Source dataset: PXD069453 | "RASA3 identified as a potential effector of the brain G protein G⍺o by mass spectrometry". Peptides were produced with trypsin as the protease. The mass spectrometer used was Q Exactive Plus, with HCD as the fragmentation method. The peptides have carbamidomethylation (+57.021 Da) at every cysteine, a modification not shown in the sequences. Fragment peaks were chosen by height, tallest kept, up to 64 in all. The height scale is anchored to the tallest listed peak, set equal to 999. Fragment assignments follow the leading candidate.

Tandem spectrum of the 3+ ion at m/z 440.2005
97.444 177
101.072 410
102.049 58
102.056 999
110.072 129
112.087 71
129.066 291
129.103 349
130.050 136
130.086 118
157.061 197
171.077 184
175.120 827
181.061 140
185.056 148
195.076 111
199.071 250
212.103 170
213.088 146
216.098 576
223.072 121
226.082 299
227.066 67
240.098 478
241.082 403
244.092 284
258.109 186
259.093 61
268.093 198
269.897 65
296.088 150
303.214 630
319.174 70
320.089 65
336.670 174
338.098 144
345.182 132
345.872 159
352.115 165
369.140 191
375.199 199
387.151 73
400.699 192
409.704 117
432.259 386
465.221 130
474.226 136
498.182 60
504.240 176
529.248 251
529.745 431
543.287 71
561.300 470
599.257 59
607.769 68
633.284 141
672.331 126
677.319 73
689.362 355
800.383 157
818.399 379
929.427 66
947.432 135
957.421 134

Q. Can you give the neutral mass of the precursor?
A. First m/z − 1.00728, then × 3: 1317.580 Da.

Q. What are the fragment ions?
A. y1 (175.12) | y2 (303.21) | y3 (432.26) | y4 (561.30) | y5 (689.36) | y5 2+ (345.18) | y6 (818.40) | y6 2+ (409.70) | y7 (947.43) | y7 2+ (474.23) | b2 (244.09) | y4-H2O (543.29) | y5-NH3 (672.33) | y5-NH3 2+ (336.67) | y6-H2O (800.38) | y6-H2O 2+ (400.70) | y7-H2O (929.43) | y7-H2O 2+ (465.22) | y8-H2O 2+ (529.25) | y8-NH3 2+ (529.75) | b2-H2O (226.08) | b2-NH3 (227.07) | a2 (216.10) | int EQ-H2O (240.10) | int EE-H2O (241.08) | int EQ (258.11) | int EE (259.09) | int EQE-H2O (369.14) | int EQE (387.15) | immonium Q (101.07) | immonium E (102.06) | immonium R-NH3 (112.09)

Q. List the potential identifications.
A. NEQEEQEEKR (secure, 99%)

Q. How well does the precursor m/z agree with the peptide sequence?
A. The deviation from the calculated m/z of 440.2005 is 0.0 ppm.

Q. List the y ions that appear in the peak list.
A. y1, y2, y3, y4, y5, y6 and y7.

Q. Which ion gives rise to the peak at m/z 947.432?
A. That's y7 at m/z 947.432, in other words the last 7 residues (EEQEEKR), charge 1+.